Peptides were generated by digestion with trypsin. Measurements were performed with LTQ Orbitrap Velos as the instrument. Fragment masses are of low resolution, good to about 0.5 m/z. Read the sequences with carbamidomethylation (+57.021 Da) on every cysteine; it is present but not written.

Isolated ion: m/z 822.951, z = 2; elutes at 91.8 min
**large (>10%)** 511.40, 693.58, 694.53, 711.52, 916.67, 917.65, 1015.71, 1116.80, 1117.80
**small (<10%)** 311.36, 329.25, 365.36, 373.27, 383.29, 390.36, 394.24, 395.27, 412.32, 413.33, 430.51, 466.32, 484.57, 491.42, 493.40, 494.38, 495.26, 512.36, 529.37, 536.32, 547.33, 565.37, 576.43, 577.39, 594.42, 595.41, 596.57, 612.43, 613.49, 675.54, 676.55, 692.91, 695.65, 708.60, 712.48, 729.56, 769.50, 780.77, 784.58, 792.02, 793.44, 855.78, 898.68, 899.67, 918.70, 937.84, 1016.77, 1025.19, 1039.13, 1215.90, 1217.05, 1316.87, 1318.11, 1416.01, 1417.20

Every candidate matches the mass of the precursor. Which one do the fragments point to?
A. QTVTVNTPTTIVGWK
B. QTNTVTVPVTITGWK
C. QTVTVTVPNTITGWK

C. Matched b and y ion counts: 9 for A, 4 for B and 13 for C.

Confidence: almost certain
Identified fragments: y3 390.36, y4 491.42, y8 916.67, y9 1015.71, y10 1116.80, y11 1215.90, y12 1316.87, y13 1416.01, b3 329.25, b5 529.37, b7 729.56, y3-NH3 373.27, y8-H2O 898.68, b3-H2O 311.36, b4-H2O 412.32, b5-H2O 511.40, b6-H2O 612.43, b7-H2O 711.52, y8 13C 917.65, y9 13C 1016.77, y10 13C 1117.80, y11 13C 1217.05, y13 13C 1417.20